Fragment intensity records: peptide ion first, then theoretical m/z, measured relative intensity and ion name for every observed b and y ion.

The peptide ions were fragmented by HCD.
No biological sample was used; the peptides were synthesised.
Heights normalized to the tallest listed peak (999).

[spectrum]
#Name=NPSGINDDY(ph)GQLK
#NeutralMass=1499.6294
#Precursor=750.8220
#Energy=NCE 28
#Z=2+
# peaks
> m_z 147.113 | ab 160 | assignment y1
> m_z 212.103 | ab 390 | assignment b2
> m_z 260.197 | ab 130 | assignment y2
> m_z 299.135 | ab 80 | assignment b3
> m_z 356.156 | ab 110 | assignment b4
> m_z 445.277 | ab 80 | assignment y4
> m_z 469.241 | ab 100 | assignment b5
> m_z 645.274 | ab 110 | assignment y11^2
> m_z 688.307 | ab 160 | assignment y5
> m_z 693.800 | ab 999 | assignment y12^2
> m_z 803.333 | ab 310 | assignment y6
> m_z 918.360 | ab 370 | assignment y7
> m_z 1032.403 | ab 929 | assignment y8
> m_z 1145.487 | ab 130 | assignment y9
> m_z 1202.509 | ab 799 | assignment y10
> m_z 1289.541 | ab 350 | assignment y11

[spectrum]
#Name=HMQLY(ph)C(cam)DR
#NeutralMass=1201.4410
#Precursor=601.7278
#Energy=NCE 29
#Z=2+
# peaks
> m_z 175.119 | ab 400 | assignment y1
> m_z 269.107 | ab 939 | assignment b2
> m_z 397.165 | ab 80 | assignment b3
> m_z 450.177 | ab 40 | assignment y3
> m_z 510.249 | ab 50 | assignment b4
> m_z 533.198 | ab 110 | assignment y7^2
> m_z 693.206 | ab 190 | assignment y4
> m_z 753.279 | ab 40 | assignment b5
> m_z 806.290 | ab 480 | assignment y5
> m_z 934.349 | ab 250 | assignment y6
> m_z 1028.337 | ab 220 | assignment b7
> m_z 1065.389 | ab 999 | assignment y7

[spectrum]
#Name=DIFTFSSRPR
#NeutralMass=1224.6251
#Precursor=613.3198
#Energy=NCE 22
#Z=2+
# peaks
> m_z 175.119 | ab 40 | assignment y1
> m_z 229.118 | ab 80 | assignment b2
> m_z 272.172 | ab 140 | assignment y2
> m_z 376.187 | ab 40 | assignment b3
> m_z 425.730 | ab 60 | assignment y7^2
> m_z 477.234 | ab 50 | assignment b4
> m_z 499.264 | ab 160 | assignment y8^2
> m_z 515.305 | ab 30 | assignment y4
> m_z 555.806 | ab 999 | assignment y9^2
> m_z 602.337 | ab 70 | assignment y5
> m_z 749.405 | ab 40 | assignment y6
> m_z 850.453 | ab 50 | assignment y7
> m_z 954.468 | ab 60 | assignment b8
> m_z 1051.521 | ab 40 | assignment b9

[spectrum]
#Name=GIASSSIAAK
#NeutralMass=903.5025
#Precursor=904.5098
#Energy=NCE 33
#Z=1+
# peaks
> m_z 147.113 | ab 180 | assignment y1
> m_z 171.113 | ab 170 | assignment b2
> m_z 218.150 | ab 250 | assignment y2
> m_z 242.150 | ab 220 | assignment b3
> m_z 289.187 | ab 999 | assignment y3
> m_z 329.182 | ab 400 | assignment b4
> m_z 402.271 | ab 599 | assignment y4
> m_z 416.214 | ab 110 | assignment b5
> m_z 489.303 | ab 679 | assignment y5
> m_z 503.246 | ab 589 | assignment b6
> m_z 576.335 | ab 390 | assignment y6
> m_z 616.330 | ab 240 | assignment b7
> m_z 663.367 | ab 529 | assignment y7
> m_z 687.367 | ab 250 | assignment b8
> m_z 734.404 | ab 490 | assignment y8
> m_z 758.404 | ab 100 | assignment b9

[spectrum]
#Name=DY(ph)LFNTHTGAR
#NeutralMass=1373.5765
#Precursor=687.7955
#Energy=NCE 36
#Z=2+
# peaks
> m_z 175.119 | ab 120 | assignment y1
> m_z 246.156 | ab 20 | assignment y2
> m_z 271.146 | ab 30 | assignment y5^2
> m_z 303.178 | ab 130 | assignment y3
> m_z 321.670 | ab 20 | assignment y6^2
> m_z 359.064 | ab 999 | assignment b2
> m_z 378.691 | ab 40 | assignment y7^2
> m_z 404.225 | ab 200 | assignment y4
> m_z 452.225 | ab 70 | assignment y8^2
> m_z 472.148 | ab 270 | assignment b3
> m_z 508.767 | ab 30 | assignment y9^2
> m_z 541.284 | ab 240 | assignment y5
> m_z 619.216 | ab 10 | assignment b4
> m_z 642.332 | ab 260 | assignment y6
> m_z 756.375 | ab 420 | assignment y7
> m_z 903.443 | ab 470 | assignment y8
> m_z 1016.527 | ab 120 | assignment y9

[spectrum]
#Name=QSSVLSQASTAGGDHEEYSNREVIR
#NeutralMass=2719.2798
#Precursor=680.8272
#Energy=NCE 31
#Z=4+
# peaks
> m_z 175.119 | ab 162 | assignment y1
> m_z 216.098 | ab 405 | assignment b2
> m_z 303.130 | ab 54 | assignment b3
> m_z 402.198 | ab 54 | assignment b4
> m_z 477.904 | ab 54 | assignment y11^3
> m_z 518.780 | ab 54 | assignment y8^2
> m_z 535.253 | ab 81 | assignment y13^3
> m_z 554.261 | ab 135 | assignment y14^3
> m_z 577.940 | ab 162 | assignment y15^3
> m_z 583.302 | ab 54 | assignment y9^2
> m_z 611.622 | ab 162 | assignment y16^3
> m_z 640.633 | ab 189 | assignment y17^3
> m_z 647.823 | ab 81 | assignment y10^2
> m_z 664.312 | ab 216 | assignment y18^3
> m_z 706.998 | ab 54 | assignment y19^3
> m_z 716.352 | ab 594 | assignment y11^2
> m_z 736.009 | ab 135 | assignment y20^3
> m_z 773.703 | ab 54 | assignment y21^3
> m_z 773.866 | ab 54 | assignment y12^2
> m_z 802.377 | ab 135 | assignment y13^2
> m_z 830.887 | ab 999 | assignment y14^2
> m_z 835.737 | ab 27 | assignment y23^3
> m_z 849.397 | ab 27 | assignment b24^3
> m_z 866.406 | ab 702 | assignment y15^2
> m_z 916.930 | ab 621 | assignment y16^2
> m_z 960.446 | ab 783 | assignment y17^2
> m_z 995.964 | ab 675 | assignment y18^2
> m_z 1059.994 | ab 54 | assignment y19^2
> m_z 1060.527 | ab 54 | assignment b11
> m_z 1103.510 | ab 189 | assignment y20^2

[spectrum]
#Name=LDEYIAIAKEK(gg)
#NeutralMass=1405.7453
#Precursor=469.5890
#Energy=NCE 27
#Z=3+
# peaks
> m_z 229.118 | ab 460 | assignment b2
> m_z 261.156 | ab 100 | assignment y1
> m_z 351.711 | ab 80 | assignment y5^2
> m_z 358.161 | ab 230 | assignment b3
> m_z 387.229 | ab 20 | assignment y6^2
> m_z 390.198 | ab 110 | assignment y2
> m_z 443.771 | ab 30 | assignment y7^2
> m_z 518.293 | ab 270 | assignment y3
> m_z 521.224 | ab 440 | assignment b4
> m_z 525.303 | ab 30 | assignment y8^2
> m_z 589.330 | ab 999 | assignment y4
> m_z 589.824 | ab 30 | assignment y9^2
> m_z 634.308 | ab 180 | assignment b5
> m_z 702.414 | ab 500 | assignment y5
> m_z 705.345 | ab 240 | assignment b6
> m_z 773.452 | ab 769 | assignment y6
> m_z 818.429 | ab 20 | assignment b7
> m_z 886.536 | ab 200 | assignment y7
> m_z 889.467 | ab 20 | assignment b8
> m_z 1049.599 | ab 50 | assignment y8

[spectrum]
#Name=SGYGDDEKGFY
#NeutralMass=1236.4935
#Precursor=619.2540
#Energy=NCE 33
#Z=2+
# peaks
> m_z 145.061 | ab 150 | assignment b2
> m_z 182.081 | ab 899 | assignment y1
> m_z 308.124 | ab 160 | assignment b3
> m_z 329.150 | ab 80 | assignment y2
> m_z 365.146 | ab 60 | assignment b4
> m_z 480.173 | ab 40 | assignment b5
> m_z 514.266 | ab 310 | assignment y4
> m_z 547.227 | ab 100 | assignment y9^2
> m_z 643.309 | ab 190 | assignment y5
> m_z 724.242 | ab 20 | assignment b7
> m_z 758.336 | ab 180 | assignment y6
> m_z 852.337 | ab 50 | assignment b8
> m_z 873.362 | ab 270 | assignment y7
> m_z 909.358 | ab 200 | assignment b9
> m_z 930.384 | ab 999 | assignment y8
> m_z 1056.427 | ab 130 | assignment b10
> m_z 1093.447 | ab 80 | assignment y9
> m_z 1150.469 | ab 30 | assignment y10

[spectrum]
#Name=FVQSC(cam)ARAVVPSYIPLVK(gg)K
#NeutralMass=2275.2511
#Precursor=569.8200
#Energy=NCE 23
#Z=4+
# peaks
> m_z 247.144 | ab 30 | assignment b2
> m_z 349.732 | ab 649 | assignment y5^2
> m_z 375.203 | ab 10 | assignment b3
> m_z 389.251 | ab 20 | assignment y2
> m_z 406.274 | ab 40 | assignment y6^2
> m_z 488.319 | ab 60 | assignment y3
> m_z 510.258 | ab 40 | assignment b9^2
> m_z 552.338 | ab 20 | assignment y14^3
> m_z 559.792 | ab 190 | assignment b10^2
> m_z 579.848 | ab 30 | assignment y9^2
> m_z 601.403 | ab 40 | assignment y4
> m_z 608.319 | ab 30 | assignment b11^2
> m_z 651.835 | ab 160 | assignment b12^2
> m_z 677.379 | ab 40 | assignment y17^3
> m_z 698.456 | ab 999 | assignment y5
> m_z 733.366 | ab 240 | assignment b13^2
> m_z 789.909 | ab 70 | assignment b14^2
> m_z 811.540 | ab 20 | assignment y6
> m_z 1019.509 | ab 60 | assignment b9
> m_z 1118.578 | ab 210 | assignment b10
> m_z 1302.662 | ab 20 | assignment b12
> m_z 1465.726 | ab 10 | assignment b13

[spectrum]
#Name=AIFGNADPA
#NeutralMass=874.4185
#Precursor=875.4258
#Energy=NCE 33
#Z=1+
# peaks
> m_z 185.128 | ab 440 | assignment b2
> m_z 187.108 | ab 999 | assignment y2
> m_z 302.135 | ab 220 | assignment y3
> m_z 332.197 | ab 170 | assignment b3
> m_z 389.218 | ab 120 | assignment b4
> m_z 503.261 | ab 150 | assignment b5
> m_z 574.298 | ab 270 | assignment b6
> m_z 689.325 | ab 110 | assignment b7
> m_z 691.305 | ab 50 | assignment y7